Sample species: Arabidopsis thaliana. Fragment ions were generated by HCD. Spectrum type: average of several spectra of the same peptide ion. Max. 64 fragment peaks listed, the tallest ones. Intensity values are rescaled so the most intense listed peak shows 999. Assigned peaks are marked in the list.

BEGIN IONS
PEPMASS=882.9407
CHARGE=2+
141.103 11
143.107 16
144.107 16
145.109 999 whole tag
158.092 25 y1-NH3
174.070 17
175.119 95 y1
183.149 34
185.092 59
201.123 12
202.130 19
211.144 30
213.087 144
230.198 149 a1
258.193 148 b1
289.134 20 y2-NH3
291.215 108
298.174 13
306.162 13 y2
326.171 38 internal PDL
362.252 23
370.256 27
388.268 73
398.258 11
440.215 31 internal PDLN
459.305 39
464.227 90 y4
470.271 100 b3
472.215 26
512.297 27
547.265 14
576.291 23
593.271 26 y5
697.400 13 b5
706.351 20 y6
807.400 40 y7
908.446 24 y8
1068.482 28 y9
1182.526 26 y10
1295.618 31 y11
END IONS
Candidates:
* (+144.10)-LPDLNC(+57.02)TTIESAMR | 0.99
Mods: an iTRAQ 4-plex tag on the N-terminus and carbamidomethylation on C6
Chemical formula: C70[13C]3H125N20[15N]O25S2
Calculated mass: 1763.8668 Da
From protein: Large ribosomal subunit protein uL11c (RPL11, Q9MAP3)
Organism: Arabidopsis thaliana
Order not fixed by the main ion series: P2-D3, S11-A12